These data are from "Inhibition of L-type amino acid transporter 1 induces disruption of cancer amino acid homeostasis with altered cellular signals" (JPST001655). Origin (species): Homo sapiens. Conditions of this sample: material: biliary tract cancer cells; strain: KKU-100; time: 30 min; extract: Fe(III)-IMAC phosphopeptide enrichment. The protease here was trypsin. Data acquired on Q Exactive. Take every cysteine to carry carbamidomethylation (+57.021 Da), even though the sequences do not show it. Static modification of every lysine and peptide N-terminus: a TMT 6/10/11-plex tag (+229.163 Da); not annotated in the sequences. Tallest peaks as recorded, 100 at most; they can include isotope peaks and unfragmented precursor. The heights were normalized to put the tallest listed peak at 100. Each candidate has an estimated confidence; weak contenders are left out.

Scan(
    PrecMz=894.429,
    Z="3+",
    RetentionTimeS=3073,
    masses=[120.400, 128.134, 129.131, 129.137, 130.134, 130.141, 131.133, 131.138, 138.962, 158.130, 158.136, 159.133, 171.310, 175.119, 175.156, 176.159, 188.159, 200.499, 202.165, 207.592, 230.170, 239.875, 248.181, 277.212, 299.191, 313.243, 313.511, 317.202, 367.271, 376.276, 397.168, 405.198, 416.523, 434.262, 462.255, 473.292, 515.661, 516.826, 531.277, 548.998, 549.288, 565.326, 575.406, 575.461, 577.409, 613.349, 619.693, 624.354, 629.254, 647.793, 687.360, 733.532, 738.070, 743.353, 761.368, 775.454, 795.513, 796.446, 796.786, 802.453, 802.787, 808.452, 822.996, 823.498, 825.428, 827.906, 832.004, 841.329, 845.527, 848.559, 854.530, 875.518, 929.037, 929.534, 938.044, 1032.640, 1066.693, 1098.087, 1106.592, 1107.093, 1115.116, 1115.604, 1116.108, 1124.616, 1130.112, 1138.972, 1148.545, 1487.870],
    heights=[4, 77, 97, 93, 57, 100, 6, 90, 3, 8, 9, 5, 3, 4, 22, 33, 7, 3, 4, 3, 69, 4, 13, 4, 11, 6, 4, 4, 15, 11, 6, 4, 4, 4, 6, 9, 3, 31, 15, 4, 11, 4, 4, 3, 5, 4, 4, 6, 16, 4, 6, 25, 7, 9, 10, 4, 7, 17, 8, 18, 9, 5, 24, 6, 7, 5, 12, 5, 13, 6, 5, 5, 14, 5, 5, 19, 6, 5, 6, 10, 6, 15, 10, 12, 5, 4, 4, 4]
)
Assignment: S[Phospho]YS[Phospho]PDGKES[Phospho]PSDKK (confidence 0.98)
Modified residues: phosphorylation on S1, phosphorylation on S3 and phosphorylation on S9
Chemical formula: C96[13C]16H184N21[15N]4O43P3
Theoretical neutral mass: 2680.2611 Da
Bonds covered: 5 of 13
Protein: Matrin-3 (MATR3, P43243)
Position in protein: 596-609
Species: Homo sapiens
Observed mass: 2680.265 Da
Order taken from the database: Y2-S9, P10-S11
Ions assigned:
- tag reporter, 128.134
- tag reporter, 129.131
- tag reporter, 129.137
- tag reporter, 130.134
- tag reporter, 130.141
- tag reporter, 131.133
- tag reporter, 131.138
- tag ion, 230.170
- y(2)²⁺, 367.271
- y(1), 376.276
- b(1), 397.168
- b(2)-H3PO4, 462.255
- y(5)²⁺, 516.826
- b(3)-H3PO4, 629.254
- y(2), 733.532
- y(9)-H3PO4²⁺, 822.996
- y(9)-H3PO4²⁺ M+1, 823.498
- b(5)-H3PO4, 841.329
- y(3), 848.559
- y(11)-H3PO4²⁺, 929.037
- y(11)-H3PO4²⁺ M+1, 929.534
- y(5), 1032.640